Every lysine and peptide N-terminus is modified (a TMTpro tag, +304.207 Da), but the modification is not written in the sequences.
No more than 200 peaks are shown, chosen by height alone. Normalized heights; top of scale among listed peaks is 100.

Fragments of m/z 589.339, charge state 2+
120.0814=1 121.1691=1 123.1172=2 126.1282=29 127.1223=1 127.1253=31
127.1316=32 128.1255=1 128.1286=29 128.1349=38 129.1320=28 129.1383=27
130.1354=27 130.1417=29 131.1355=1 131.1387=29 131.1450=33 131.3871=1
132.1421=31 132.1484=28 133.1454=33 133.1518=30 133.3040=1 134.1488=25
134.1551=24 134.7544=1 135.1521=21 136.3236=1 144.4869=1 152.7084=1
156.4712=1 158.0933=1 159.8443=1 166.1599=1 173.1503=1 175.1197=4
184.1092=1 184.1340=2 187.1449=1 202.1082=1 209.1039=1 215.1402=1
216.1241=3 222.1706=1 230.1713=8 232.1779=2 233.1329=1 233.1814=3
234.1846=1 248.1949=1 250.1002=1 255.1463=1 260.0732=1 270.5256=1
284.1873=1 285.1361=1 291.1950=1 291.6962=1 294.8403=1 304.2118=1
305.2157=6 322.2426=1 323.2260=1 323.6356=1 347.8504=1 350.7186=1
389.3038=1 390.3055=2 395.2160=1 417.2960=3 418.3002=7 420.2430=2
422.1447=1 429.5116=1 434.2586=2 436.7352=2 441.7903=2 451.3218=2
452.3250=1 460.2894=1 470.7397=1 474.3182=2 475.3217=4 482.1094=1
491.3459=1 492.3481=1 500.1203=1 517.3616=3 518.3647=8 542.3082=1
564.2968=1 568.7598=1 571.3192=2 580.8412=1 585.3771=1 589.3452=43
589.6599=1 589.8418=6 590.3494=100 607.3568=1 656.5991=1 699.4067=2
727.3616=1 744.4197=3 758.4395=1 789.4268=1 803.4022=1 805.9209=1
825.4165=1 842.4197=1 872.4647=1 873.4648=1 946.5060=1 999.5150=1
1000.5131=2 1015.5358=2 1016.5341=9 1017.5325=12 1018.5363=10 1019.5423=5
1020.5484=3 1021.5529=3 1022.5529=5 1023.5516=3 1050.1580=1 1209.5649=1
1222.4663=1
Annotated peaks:
175.12,y1 +R
460.29,y4 +ATI
607.36,y5 +F
744.42,y6 +H
434.26,b1 +E
571.32,b2 +H
789.43,b4 +FA
395.22,b4^2+
158.09,y1-NH3
872.46,b5-H2O
436.74,b5-H2O^2+
120.08,immonium F
305.22,tag ion
126.13,reporter ion
127.12,reporter ion
127.13,reporter ion
127.13,reporter ion
128.13,reporter ion
128.13,reporter ion
128.13,reporter ion
129.13,reporter ion
129.14,reporter ion
130.14,reporter ion
130.14,reporter ion
131.14,reporter ion
131.14,reporter ion
131.15,reporter ion
132.14,reporter ion
132.15,reporter ion
133.15,reporter ion
133.15,reporter ion
134.15,reporter ion
134.16,reporter ion
135.15,reporter ion
873.46,b5-H2O isotope
Candidate: EHFATIR (confidence 90%)
Mods: only the fixed ones
Molecular formula: C47[13C]7H85N13[15N]2O14
Calculated monoisotopic mass: 1176.6576 Da
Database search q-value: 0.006
Protein: Serine/threonine-protein kinase TAO1 (Taok1, Q5F2E8)
Residues: 436-442

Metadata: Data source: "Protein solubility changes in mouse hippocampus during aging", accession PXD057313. Sample source (organism): Mus musculus. Cleaved with trypsin. Mass spectrometer: Orbitrap Exploris 480. Fragmentation method: HCD.